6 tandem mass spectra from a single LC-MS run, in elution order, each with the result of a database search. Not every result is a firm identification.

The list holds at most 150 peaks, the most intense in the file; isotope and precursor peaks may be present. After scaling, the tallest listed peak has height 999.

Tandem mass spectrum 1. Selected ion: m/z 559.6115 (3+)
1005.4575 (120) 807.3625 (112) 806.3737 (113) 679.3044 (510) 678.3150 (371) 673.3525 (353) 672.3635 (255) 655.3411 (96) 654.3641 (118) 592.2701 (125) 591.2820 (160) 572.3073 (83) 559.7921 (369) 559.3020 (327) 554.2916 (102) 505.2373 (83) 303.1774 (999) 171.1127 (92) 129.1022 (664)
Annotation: 303.1774 -> y2; 505.2373 -> y4; 554.2916 -> b6-NH3; 592.2701 -> y5; 654.3641 -> b7-H2O; 655.3411 -> b7-NH3; 672.3635 -> b7; 679.3044 -> y6; 807.3625 -> y7; 1005.4575 -> y9
Proposed peptide: KVSAANTPTQSSSN(deam)QR
Confidence: high
Modified residues: deamidation on N14 | Mass error: +0.1 ppm | Intensity explained: 50% | Backbone bonds with an ion: 6 of 15

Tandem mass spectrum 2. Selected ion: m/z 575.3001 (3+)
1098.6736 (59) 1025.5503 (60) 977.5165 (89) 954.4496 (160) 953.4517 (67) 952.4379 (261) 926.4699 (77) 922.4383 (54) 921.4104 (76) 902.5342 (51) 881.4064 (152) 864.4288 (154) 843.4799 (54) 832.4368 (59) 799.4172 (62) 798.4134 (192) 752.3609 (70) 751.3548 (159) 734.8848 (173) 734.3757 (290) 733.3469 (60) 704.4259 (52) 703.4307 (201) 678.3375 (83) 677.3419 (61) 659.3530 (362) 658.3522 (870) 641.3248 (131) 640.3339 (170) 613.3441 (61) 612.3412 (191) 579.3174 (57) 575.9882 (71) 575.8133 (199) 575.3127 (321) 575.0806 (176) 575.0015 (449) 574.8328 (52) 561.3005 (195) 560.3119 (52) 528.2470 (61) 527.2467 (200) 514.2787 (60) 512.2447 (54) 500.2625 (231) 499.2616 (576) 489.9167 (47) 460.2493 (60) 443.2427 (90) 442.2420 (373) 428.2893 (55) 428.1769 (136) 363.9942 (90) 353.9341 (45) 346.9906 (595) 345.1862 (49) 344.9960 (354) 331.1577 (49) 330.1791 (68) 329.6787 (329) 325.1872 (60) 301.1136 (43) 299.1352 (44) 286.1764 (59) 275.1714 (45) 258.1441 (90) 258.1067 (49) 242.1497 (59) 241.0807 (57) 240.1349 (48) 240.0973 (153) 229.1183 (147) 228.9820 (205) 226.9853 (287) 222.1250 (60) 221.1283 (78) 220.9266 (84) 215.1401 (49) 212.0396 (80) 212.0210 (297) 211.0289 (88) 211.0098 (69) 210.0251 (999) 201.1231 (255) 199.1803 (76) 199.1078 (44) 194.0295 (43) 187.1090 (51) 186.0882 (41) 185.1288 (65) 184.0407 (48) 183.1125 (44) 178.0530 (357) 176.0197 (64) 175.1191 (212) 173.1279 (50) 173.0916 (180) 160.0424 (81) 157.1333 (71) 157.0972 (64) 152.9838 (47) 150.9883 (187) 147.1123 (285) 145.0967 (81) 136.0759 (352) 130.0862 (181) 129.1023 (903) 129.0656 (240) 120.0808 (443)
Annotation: 129.1023 -> y1-H2O; 130.0862 -> y1-NH3; 136.0759 -> Imm-Y; 147.1123 -> y1; 258.1441 -> y2-NH3; 275.1714 -> y2; 329.6787 -> y6 2+; 330.1791 -> y6 2+ isotope; 442.2420 -> y4-H2O; 443.2427 -> y4-H2O isotope; 460.2493 -> y4; 512.2447 -> int. PTANQ; 561.3005 -> y5; 640.3339 -> y6-H2O; 641.3248 -> y6-NH3; 658.3522 -> y6; 659.3530 -> y6 isotope; 881.4064 -> b7; 952.4379 -> b8
Proposed peptide: MKTYDLEALPTANQK as its M+1 isotope
Confidence: very high
Modified residues: none | Intensity explained: 29% | Backbone bonds with an ion: 7 of 14 | Protein match: Acetyl-CoA carboxylase, isoform A (Acc, A1Z784) | Species: Drosophila melanogaster

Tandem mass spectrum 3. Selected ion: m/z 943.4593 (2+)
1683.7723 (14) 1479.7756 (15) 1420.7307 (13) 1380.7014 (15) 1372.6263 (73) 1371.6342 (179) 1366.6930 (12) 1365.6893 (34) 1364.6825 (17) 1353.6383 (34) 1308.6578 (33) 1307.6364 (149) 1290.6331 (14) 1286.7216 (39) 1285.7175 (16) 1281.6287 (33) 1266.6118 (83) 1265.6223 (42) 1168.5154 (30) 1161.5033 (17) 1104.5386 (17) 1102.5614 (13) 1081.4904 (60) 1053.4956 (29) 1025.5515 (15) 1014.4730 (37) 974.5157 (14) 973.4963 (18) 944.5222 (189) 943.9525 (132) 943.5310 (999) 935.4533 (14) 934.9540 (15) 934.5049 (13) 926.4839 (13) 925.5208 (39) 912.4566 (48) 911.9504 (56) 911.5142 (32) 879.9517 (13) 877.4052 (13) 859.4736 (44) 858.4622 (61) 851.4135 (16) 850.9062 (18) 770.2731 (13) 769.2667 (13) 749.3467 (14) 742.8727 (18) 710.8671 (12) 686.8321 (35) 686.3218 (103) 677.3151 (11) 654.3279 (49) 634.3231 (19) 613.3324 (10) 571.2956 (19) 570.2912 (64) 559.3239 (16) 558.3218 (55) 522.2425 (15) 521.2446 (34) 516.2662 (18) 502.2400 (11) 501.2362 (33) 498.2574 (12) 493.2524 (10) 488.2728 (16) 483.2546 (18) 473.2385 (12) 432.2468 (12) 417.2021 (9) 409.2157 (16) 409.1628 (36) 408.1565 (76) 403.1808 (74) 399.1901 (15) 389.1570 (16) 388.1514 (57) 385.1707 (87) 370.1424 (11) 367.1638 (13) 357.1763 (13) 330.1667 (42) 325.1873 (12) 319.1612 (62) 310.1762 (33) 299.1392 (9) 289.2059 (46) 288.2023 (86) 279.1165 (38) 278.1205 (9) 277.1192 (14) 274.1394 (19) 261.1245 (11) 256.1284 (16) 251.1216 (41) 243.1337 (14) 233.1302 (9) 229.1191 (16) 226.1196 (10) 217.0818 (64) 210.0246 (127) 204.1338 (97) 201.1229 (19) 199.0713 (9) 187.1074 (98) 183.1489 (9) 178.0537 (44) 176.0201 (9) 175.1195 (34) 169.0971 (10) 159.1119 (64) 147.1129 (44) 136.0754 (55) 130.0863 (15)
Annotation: 130.0863 -> y1-NH3; 136.0754 -> Imm-Y; 147.1129 -> y1; 251.1216 -> a2; 279.1165 -> b2; 408.1565 -> b3; 409.1628 -> b3 isotope; 493.2524 -> a4; 521.2446 -> b4; 858.4622 -> y7; 973.4963 -> y8; 1265.6223 -> y10; 1364.6825 -> y11; 1365.6893 -> y11 isotope; 1366.6930 -> y11 2nd isotope
Proposed peptide: MFEIVYEDPETQQKK as its M+1 isotope
Confidence: low

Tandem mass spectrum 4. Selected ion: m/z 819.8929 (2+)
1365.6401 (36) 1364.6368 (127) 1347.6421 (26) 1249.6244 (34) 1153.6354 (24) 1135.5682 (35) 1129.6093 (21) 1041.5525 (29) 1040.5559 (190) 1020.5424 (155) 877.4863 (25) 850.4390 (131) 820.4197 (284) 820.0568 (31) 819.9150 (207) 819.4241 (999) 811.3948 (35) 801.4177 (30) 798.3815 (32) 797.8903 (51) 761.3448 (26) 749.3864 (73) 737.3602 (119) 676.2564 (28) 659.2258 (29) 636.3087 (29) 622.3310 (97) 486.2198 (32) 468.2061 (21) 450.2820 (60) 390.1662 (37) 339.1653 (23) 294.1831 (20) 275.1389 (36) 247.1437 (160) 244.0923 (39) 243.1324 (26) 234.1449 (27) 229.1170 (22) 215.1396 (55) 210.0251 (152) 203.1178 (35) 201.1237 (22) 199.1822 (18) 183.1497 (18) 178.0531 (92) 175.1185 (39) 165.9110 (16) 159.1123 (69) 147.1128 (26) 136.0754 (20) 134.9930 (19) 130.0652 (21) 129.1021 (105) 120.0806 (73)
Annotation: 120.0806 -> Imm-F; 175.1185 -> y1; 201.1237 -> int. ID-CO; 229.1170 -> int. ID; 247.1437 -> a2; 275.1389 -> b2; 390.1662 -> b3; 450.2820 -> y3; 622.3310 -> y5; 659.2258 -> b6-NH3; 676.2564 -> b6; 737.3602 -> y6; 850.4390 -> y7; 1020.5424 -> y9; 1135.5682 -> y10; 1249.6244 -> y11; 1364.6368 -> y12; 1365.6401 -> y12 isotope
Proposed peptide: (+26)-TFDNDGLIDGDKFR
Confidence: moderate

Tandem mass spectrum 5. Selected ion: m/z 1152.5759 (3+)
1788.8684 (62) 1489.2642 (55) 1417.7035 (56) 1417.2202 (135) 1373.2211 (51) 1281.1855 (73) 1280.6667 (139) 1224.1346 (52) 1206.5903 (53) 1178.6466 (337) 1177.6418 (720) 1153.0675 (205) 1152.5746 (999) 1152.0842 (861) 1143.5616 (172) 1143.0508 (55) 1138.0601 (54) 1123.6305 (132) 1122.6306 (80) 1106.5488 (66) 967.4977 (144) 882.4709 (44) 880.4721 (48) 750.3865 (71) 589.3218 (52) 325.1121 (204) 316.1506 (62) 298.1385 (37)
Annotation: 298.1385 -> b3-H2O; 316.1506 -> b3; 589.3218 -> y11 2+; 880.4721 -> y8; 967.4977 -> y9; 1177.6418 -> y11; 1178.6466 -> y11 isotope; 1224.1346 -> y23 2+; 1280.6667 -> y24 2+; 1373.2211 -> y26 2+
Proposed peptide: LSDYGSSGQLNSGFLGHQQTSLPLSSTTTTITR as its M+1 isotope
Confidence: low

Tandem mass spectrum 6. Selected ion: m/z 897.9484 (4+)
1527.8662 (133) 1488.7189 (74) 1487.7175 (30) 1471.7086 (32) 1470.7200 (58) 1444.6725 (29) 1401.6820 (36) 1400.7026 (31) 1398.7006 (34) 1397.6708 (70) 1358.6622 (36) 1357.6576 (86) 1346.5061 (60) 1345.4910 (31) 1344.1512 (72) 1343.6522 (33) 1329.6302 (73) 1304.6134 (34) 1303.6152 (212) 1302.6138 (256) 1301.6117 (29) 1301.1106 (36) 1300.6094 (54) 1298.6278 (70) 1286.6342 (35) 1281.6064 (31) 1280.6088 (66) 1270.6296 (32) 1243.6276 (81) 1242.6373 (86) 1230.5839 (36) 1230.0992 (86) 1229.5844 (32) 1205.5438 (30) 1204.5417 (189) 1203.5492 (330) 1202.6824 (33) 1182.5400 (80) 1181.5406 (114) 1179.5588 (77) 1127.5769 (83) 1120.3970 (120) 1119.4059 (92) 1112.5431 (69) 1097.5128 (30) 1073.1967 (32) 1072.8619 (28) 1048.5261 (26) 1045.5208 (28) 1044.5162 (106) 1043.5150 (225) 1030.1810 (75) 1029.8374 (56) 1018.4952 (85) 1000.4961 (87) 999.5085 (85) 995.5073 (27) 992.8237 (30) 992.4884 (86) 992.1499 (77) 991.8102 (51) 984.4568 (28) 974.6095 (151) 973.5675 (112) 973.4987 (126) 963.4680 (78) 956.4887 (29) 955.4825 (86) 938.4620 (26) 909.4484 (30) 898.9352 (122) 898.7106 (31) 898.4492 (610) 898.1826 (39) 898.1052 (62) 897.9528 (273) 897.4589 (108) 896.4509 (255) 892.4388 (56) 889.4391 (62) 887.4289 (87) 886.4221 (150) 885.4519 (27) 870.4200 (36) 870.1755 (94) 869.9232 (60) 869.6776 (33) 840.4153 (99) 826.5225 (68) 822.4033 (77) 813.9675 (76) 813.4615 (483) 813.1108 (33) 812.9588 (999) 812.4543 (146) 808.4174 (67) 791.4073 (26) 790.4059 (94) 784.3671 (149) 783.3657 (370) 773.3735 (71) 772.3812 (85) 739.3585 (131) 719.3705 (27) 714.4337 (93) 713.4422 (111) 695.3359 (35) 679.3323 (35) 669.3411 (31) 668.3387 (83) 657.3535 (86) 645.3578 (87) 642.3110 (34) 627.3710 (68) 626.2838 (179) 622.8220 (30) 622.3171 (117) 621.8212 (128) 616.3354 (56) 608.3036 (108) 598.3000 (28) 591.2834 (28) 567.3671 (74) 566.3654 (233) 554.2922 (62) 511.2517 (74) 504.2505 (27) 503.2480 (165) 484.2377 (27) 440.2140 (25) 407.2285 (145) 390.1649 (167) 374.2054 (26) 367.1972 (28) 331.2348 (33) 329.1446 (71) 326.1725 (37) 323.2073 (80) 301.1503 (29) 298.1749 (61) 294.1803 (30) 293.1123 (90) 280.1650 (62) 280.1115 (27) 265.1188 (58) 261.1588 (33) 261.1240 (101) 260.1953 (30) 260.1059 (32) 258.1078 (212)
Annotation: 260.1953 -> y2; 331.2348 -> y3; 374.2054 -> b3; 503.2480 -> b4; 504.2505 -> b4 isotope; 616.3354 -> b5; 621.8212 -> y10 2+; 622.3171 -> y10 2+ isotope; 622.8220 -> y10 2+ 2nd isotope; 657.3535 -> y5; 679.3323 -> y11 2+; 772.3812 -> y6; 790.4059 -> b7; 791.4073 -> b7 isotope; 885.4519 -> b8-H2O; 886.4221 -> y7; 887.4289 -> y7 isotope; 991.8102 -> y25 3+; 992.1499 -> y25 3+ isotope; 992.4884 -> y25 3+ 2nd isotope; 992.8237 -> y25 3+ 3rd isotope; 995.5073 -> b17 2+; 999.5085 -> y8; 1000.4961 -> b9-H2O; 1018.4952 -> b9; 1112.5431 -> y18-H2O 2+; 1229.5844 -> y20 2+; 1242.6373 -> y10; 1286.6342 -> b22-H2O 2+; 1329.6302 -> b12-H2O; 1343.6522 -> y22 2+; 1344.1512 -> y22 2+ isotope; 1357.6576 -> y11; 1358.6622 -> y11 isotope; 1400.7026 -> b24-NH3 2+; 1470.7200 -> y12
Proposed peptide: LPYELSSLDLTDFHTEKELN(deam)DKLNDYYALK
Confidence: very high
Modified residues: deamidation on N20 | Mass error: +2.4 ppm | Intensity explained: 17% | Backbone bonds with an ion: 17 of 29 | Protein match: Protein smoothened (smo, P91682) | Species: Drosophila melanogaster

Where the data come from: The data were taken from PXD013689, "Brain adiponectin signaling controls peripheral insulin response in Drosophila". Derived from Drosophila melanogaster. Experimental condition: material: whole larvae lysate; extract: anti-Myc immunoprecipitation. The proteins underwent trypsin digestion. The instrument in this experiment was Q Exactive.